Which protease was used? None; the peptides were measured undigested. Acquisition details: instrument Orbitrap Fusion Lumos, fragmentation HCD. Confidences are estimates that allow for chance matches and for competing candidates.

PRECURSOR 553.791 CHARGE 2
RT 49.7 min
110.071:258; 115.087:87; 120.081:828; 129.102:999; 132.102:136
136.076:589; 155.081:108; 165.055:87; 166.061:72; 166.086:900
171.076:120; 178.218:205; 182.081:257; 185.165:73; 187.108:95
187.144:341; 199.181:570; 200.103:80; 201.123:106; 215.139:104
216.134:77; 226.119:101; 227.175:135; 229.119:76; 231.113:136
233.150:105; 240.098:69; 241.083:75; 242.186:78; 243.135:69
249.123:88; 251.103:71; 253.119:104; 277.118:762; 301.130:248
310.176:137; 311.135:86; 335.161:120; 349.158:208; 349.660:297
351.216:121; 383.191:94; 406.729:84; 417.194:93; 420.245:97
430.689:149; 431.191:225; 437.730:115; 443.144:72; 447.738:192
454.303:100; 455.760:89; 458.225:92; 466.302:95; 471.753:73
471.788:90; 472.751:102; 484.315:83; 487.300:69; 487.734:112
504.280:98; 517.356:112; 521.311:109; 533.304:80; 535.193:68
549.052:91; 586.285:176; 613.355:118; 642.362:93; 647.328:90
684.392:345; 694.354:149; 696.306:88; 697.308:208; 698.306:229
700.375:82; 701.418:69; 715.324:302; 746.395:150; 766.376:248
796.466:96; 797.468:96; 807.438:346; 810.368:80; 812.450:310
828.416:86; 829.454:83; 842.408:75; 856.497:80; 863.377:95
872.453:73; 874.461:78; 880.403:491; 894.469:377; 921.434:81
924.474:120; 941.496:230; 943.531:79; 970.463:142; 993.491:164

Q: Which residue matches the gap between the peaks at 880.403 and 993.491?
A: The step is 113.088; leucine or isoleucine (L/I) has residue mass 113.084 and matches it.

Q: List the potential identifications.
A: LLKEEAQEF
Reliability: 0.98

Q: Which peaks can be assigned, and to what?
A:
166.086 y1
880.403 y7
993.491 y8
227.175 b2
484.315 b4
613.355 b5
684.392 b6
812.450 b7
406.729 b7²⁺
941.496 b8
277.118 y2-H2O
863.377 y7-NH3
466.302 b4-H2O
924.474 b8-NH3
199.181 a2
458.225 int. KEEA
120.081 immonium F

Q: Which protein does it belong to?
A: Ecto-ADP-ribosyltransferase 4 (ART4, Q93070), residues 212 to 220.

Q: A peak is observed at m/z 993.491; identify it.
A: What appears at m/z 993.491 is y8, namely the last 8 residues (LKEEAQEF), charge 1+.

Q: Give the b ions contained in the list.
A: b2, b4, b5, b6, b7 and b8.